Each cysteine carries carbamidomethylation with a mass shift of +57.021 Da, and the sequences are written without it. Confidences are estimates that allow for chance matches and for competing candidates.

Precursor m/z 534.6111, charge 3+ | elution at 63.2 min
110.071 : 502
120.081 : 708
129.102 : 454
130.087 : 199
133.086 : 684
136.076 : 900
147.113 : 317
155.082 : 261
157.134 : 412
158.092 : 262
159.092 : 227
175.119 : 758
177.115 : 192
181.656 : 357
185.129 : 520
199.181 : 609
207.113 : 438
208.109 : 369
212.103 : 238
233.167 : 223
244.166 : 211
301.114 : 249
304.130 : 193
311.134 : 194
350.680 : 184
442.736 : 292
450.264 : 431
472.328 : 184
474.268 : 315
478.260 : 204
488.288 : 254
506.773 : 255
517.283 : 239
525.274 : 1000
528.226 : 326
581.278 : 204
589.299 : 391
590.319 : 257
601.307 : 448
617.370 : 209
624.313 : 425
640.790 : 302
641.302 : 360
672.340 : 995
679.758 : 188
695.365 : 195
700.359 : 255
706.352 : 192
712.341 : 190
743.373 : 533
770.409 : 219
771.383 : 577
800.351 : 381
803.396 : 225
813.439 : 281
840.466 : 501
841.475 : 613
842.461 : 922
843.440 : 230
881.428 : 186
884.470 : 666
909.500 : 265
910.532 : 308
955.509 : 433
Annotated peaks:
immonium Y	136.08
y1	175.12
b8-18	884.47
b7-18	771.38
immonium H	110.07
y6	813.44
y1-17	158.09
y8^2	506.77
y5	700.36
immonium W	159.09
b3-17	311.13
y5^2	350.68
Potential peptides:
1. QAQYVAQLHVW(diox)AR (confidence 0.35)
Neutral mass: 1600.811 Da

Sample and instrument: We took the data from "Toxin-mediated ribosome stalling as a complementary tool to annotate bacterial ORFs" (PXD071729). Taxon: Mycobacterium tuberculosis H37Rv. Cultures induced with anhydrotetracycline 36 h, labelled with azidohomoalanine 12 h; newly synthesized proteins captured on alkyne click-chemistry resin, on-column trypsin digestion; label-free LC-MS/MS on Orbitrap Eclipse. Peptides were produced with trypsin as the protease. Note that the instrument was Orbitrap Eclipse.